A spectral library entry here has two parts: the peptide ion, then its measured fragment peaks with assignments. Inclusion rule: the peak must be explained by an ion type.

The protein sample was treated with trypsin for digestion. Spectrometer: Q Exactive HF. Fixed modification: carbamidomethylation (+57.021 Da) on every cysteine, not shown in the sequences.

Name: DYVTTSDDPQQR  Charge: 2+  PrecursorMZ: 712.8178
112.087 14 imm(R-NH3)
136.076 132 imm(Y)
158.091 11 y1-NH3
173.128 26 internal-VT-CO
175.120 117 y1
183.112 14 internal-VT-H2O
201.123 81 internal-VT
251.102 787 a2
279.097 573 b2
286.149 15 y2-NH3
303.176 18 y2
354.176 10 internal-PQQ
378.164 62 b3
431.239 11 y3
461.199 15 b4-H2O
479.214 19 b4
511.260 60 y4-NH3
528.289 999 y4
643.315 150 y5
758.343 73 y6
845.369 142 y7
946.421 203 y8
1029.459 15 y9-H2O
1030.437 15 y9-NH3
1047.469 277 y9
1146.533 25 y10
Match confidence: 0.99